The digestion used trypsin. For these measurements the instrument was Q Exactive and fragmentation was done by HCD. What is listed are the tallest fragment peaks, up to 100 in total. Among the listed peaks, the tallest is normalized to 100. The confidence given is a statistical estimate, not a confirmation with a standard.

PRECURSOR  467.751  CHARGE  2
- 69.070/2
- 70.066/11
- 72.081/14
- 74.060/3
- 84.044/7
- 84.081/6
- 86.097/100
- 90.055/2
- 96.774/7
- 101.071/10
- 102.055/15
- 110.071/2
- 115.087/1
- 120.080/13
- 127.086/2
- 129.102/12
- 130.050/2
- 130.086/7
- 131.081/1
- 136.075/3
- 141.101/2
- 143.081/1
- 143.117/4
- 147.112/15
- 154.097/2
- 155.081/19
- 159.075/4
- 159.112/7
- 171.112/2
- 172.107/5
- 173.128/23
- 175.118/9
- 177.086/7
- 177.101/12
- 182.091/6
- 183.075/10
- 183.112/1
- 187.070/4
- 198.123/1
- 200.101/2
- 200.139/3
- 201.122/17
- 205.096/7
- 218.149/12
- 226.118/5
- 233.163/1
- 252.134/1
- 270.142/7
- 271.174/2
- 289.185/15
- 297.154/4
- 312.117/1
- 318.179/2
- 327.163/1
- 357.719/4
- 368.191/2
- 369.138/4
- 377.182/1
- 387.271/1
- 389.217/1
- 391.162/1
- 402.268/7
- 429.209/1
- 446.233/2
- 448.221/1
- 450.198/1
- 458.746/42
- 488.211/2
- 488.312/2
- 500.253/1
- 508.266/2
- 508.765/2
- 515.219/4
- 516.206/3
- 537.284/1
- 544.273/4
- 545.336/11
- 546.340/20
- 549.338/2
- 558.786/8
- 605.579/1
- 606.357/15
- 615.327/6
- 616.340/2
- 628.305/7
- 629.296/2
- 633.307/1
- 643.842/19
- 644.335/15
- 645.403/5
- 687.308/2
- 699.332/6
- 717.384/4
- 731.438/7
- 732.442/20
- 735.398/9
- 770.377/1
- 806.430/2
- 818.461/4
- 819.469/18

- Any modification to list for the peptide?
  No, nothing to report.

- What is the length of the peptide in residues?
  Its length is 9 residues.

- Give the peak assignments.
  [(84.044, "immonium E-H2O"), (84.081, "immonium K-NH3"), (86.097, "immonium L/I"), (101.071, "a1"), (102.055, "immonium E"), (115.087, "int AA-CO"), (120.080, "immonium F"), (129.102, "y1-H2O"), (130.086, "y1-NH3"), (143.081, "int AA"), (147.112, "y1"), (159.075, "int EG-CO"), (172.107, "a2"), (177.101, "int GF-CO"), (182.091, "b2-H2O"), (183.075, "b2-NH3"), (187.070, "int EG"), (200.101, "b2"), (200.139, "y2-H2O"), (201.122, "y2-NH3"), (205.096, "int GF"), (218.149, "y2"), (271.174, "y3-H2O"), (289.185, "y3"), (312.117, "b3-NH3"), (318.179, "int GFL"), (369.138, "b4-NH3"), (389.217, "int GFLA"), (402.268, "y4"), (458.746, "prec-H2O(2+)"), (515.219, "b5-H2O"), (516.206, "b5-NH3"), (549.338, "y5"), (606.357, "y6"), (628.305, "b6-H2O"), (629.296, "b6-NH3"), (717.384, "y7-H2O"), (735.398, "y7"), (770.377, "b8-H2O"), (806.430, "y8")]

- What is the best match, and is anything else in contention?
  QAEGFLAAK (confidence 99%)

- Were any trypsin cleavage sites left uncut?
  There are none.

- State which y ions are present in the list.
  y1, y2, y3, y4, y5, y6, y7 and y8.

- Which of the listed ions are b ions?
  b2.